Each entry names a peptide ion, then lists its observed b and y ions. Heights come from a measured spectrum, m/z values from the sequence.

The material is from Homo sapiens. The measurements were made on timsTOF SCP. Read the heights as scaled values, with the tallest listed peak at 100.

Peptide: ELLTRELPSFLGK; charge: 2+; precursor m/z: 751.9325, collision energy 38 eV
BEGIN PEAKS
317.22:100 = y3
464.29:72 = y4
551.32:66 = y5
613.37:83 = b5
648.37:74 = y6
761.46:43 = y7
855.49:41 = b7
1039.58:77 = b9
1147.65:72 = y10
1186.65:59 = b10
END PEAKS

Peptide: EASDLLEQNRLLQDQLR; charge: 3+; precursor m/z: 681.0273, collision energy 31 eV
BEGIN PEAKS
386.72:69 = y6++
416.26:36 = y3
516.23:66 = b5
521.31:72 = y8++
531.29:56 = y4
578.33:65 = y9++
642.36:60 = y10++
659.35:34 = y5
706.88:60 = y11++
763.43:72 = y12++
772.43:67 = y6
877.48:59 = y14++
885.52:34 = y7
921.00:100 = y15++
956.52:80 = y16++
END PEAKS

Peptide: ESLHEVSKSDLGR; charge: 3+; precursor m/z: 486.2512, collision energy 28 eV
BEGIN PEAKS
345.22:52 = y3
381.71:32 = y7++
460.25:34 = y4
467.22:57 = b4
547.28:100 = y5
564.29:38 = y10++
596.27:46 = b5
664.35:42 = y12++
675.38:48 = y6
695.34:46 = b6
762.41:92 = y7
782.37:53 = b7
861.48:23 = y8
END PEAKS

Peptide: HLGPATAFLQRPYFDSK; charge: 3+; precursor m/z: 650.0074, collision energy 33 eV
BEGIN PEAKS
251.15:68 = b2
308.17:63 = b3
349.17:36 = y3
476.26:16 = b5
577.31:34 = b6
648.35:61 = b7
650.84:32 = y10++
659.30:50 = y5
686.36:67 = y11++
756.36:66 = y6
795.41:61 = b8
800.43:82 = b14++
820.93:100 = y14++
849.44:81 = y15++
857.94:65 = b15++
905.98:49 = y16++
908.50:58 = b9
912.46:87 = y7
1153.60:47 = y9
1300.67:28 = y10
END PEAKS

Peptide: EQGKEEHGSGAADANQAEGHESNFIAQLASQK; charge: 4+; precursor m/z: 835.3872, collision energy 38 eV
BEGIN PEAKS
362.20:34 = y3
419.69:76 = b7++
433.24:71 = y4
448.20:81 = b8++
491.71:92 = b9++
546.32:34 = y5
555.74:40 = b11++
572.27:66 = b5
591.26:100 = b12++
674.38:77 = y6
684.29:34 = b14++
745.42:80 = y7
838.37:55 = b7
840.86:6 = b17++
858.50:26 = y8
986.48:29 = y18++
1079.51:51 = y20++
1115.03:32 = y21++
1150.55:58 = y22++
1206.65:6 = y11
1512.71:6 = y29++
END PEAKS

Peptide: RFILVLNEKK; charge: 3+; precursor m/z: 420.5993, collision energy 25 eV
BEGIN PEAKS
365.73:90 = y6++
417.26:100 = b3
518.29:67 = y4
530.34:86 = b4
629.41:70 = b5
631.38:67 = y5
730.45:100 = y6
985.58:46 = b8
END PEAKS

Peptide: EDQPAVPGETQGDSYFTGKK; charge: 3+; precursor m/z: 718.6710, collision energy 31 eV
BEGIN PEAKS
332.23:76 = y3
373.14:86 = b3
433.28:67 = y4
541.23:39 = b5
580.35:41 = y5
616.30:65 = y11++
640.29:44 = b6
743.41:35 = y6
757.86:100 = y14++
807.39:50 = y15++
842.91:47 = y16++
891.44:94 = y17++
945.47:33 = y8
1002.49:33 = y9
1411.60:29 = b14
END PEAKS

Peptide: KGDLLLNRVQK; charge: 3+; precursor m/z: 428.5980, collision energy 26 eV
BEGIN PEAKS
275.17:37 = y2
301.15:52 = b3
374.24:24 = y3
379.24:19 = y6++
414.23:64 = b4
435.78:38 = y7++
455.78:40 = b8++
492.32:36 = y8++
505.31:37 = b9++
527.32:36 = b5
530.34:17 = y4
549.84:47 = y9++
569.34:42 = b10++
578.35:44 = y10++
640.40:22 = b6
644.38:40 = y5
754.45:14 = b7
757.47:100 = y6
870.55:25 = y7
983.64:25 = y8
1009.62:25 = b9
END PEAKS

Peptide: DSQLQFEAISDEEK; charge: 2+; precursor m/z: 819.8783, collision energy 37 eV
BEGIN PEAKS
276.16:58 = y2
331.12:67 = b3
444.21:83 = b4
520.22:54 = y4
572.27:33 = b5
607.26:100 = y5
719.34:48 = b6
720.34:82 = y6
791.38:38 = y7
848.38:48 = b7
919.42:43 = b8
920.42:34 = y8
1067.49:24 = y9
1195.55:32 = y10
END PEAKS

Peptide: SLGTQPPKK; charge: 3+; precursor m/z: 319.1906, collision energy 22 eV
BEGIN PEAKS
275.21:31 = y2
372.26:68 = y3
378.22:45 = y7++
469.31:100 = y4
597.37:40 = y5
698.42:42 = y6
755.44:34 = y7
END PEAKS

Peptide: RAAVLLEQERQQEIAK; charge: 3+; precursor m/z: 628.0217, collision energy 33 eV
BEGIN PEAKS
218.15:6 = y2
256.17:6 = b5++
299.18:4 = b3
312.71:12 = b6++
331.23:8 = y3
377.23:7 = b7++
398.25:10 = b4
436.75:3 = y7++
460.28:6 = y4
501.27:5 = y8++
505.79:3 = b9++
511.34:37 = b5
565.30:10 = y9++
583.84:7 = b10++
588.34:4 = y5
624.42:14 = b6
629.82:3 = y10++
647.86:8 = b11++
686.36:5 = y11++
711.89:20 = b12++
716.39:3 = y6
742.91:5 = y12++
753.46:8 = b7
776.42:100 = b13++
792.44:4 = y13++
827.96:5 = y14++
832.96:37 = b14++
863.48:4 = y15++
868.48:15 = b15++
872.49:2 = y7
881.52:4 = b8
1001.54:3 = y8
1010.56:4 = b9
1129.60:2 = y9
1166.66:3 = b10
END PEAKS